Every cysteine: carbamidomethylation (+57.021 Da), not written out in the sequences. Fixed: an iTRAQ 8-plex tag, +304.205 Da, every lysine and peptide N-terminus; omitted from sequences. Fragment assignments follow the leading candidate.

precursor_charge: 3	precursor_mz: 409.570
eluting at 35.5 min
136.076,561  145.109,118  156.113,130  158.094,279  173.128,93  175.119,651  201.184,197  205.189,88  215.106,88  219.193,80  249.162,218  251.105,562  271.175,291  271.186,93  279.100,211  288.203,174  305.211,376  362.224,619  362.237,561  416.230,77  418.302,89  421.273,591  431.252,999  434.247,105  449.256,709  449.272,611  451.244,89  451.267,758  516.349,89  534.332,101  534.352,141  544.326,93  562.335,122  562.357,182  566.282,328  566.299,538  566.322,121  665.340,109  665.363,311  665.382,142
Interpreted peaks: y1 +R = 175.119, y2 +L = 288.203, y3 +Y = 451.267, y4 +D = 566.299, y5 +V = 665.363, b1 +G = 362.237, b2 +S = 449.272, b3 +L = 562.357, y1-NH3 = 158.094, y2-NH3 = 271.175, y3-NH3 = 434.247, b2-H2O = 431.252, a2 = 421.273, a3 = 534.352, int VD = 215.106, int DY-CO = 251.105, int DY = 279.100, imm(Y) = 136.076
First choice: GSLVDYLR
Probability correct: 99%
Mods: only the fixed ones; Chemical formula: C48[13C]7H91N14[15N]O16; Theoretical neutral mass: 1225.6973 Da; Bond coverage: 7 of 7; From protein: Tyrosine-protein kinase (CSK, A0ABI8A1D8); Location: 272-279; Stretches of unproven order: none

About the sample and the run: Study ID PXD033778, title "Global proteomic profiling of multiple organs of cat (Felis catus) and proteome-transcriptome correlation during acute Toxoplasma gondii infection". Organism: Felis catus. Experimental condition: time: 7 days post-infection. The digest was prepared with trypsin. The instrument in this experiment was TripleTOF 5600.